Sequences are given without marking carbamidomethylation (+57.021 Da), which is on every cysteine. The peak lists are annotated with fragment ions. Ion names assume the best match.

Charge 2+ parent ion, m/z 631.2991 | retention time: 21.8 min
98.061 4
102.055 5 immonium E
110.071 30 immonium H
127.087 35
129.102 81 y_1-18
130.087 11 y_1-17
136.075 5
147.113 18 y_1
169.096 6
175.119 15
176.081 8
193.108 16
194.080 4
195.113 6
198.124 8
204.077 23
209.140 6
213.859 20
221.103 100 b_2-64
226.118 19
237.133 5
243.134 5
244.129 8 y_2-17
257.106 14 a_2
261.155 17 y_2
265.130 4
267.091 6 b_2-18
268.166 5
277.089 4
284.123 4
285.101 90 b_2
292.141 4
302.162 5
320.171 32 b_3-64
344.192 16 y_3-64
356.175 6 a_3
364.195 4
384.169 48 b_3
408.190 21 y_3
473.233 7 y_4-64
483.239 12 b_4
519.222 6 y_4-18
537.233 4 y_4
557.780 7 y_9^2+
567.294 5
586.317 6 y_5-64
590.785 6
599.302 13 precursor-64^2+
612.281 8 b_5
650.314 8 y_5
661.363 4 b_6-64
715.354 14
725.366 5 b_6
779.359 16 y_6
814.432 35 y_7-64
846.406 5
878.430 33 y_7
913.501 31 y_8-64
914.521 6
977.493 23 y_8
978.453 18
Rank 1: M[+15.9949]HVVEIEM[+15.9949]NK (99%)
PTMs: oxidation on M1 and oxidation on M8
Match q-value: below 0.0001
Source protein: Myosin motor domain-containing protein (DPMN_026642, A0A9D4RDQ0)
Protein positions: 747-756
Neutral mass: 1260.584 Da
Order not fixed by the main ion series: none

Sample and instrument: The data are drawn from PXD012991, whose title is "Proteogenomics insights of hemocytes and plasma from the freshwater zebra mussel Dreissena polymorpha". Sample organism: Dreissena polymorpha. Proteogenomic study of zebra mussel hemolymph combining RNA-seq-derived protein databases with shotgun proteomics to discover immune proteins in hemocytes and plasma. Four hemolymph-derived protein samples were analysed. For digestion, trypsin was used. Spectra from Q Exactive.